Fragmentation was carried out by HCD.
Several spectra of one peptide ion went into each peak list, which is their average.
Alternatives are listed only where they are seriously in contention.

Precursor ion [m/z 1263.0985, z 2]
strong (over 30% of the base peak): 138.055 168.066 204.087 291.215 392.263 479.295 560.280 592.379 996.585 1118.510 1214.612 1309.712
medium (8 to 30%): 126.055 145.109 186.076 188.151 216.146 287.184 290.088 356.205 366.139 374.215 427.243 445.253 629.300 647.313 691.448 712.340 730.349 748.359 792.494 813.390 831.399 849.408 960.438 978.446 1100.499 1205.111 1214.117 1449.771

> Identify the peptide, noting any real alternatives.
[iTRAQ4plex]-AASADSTTEGT[Phospho]PTDGFTVLSTK[iTRAQ4plex] - 99%

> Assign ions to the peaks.
y1+ (291.215) | y2+ (392.263) | y3+ (479.295) | y4+ (592.379) | y5+ (691.448) | y6+ (792.494) | y8+ (996.585) | y11+ (1309.712) | b1+ (216.146) | b2+ (287.184) | b3+ (374.215) | b4+ (445.253) | b5+ (560.280) | b6+ (647.313) | b7+ (748.359) | b8+ (849.408) | b9+ (978.446) | y13-H3PO4+ (1449.771) | b3-H2O+ (356.205) | b4-H2O+ (427.243) | b6-H2O+ (629.300) | b7-H2O+ (730.349) | b8-H2O+ (831.399) | b9-H2O+ (960.438) | b11-H3PO4+ (1118.510) | a1+ (188.151) | precursor-H3PO4++ (1214.117) | cleaved tag (145.109) | precursor-H3PO4++ 13C (1214.612)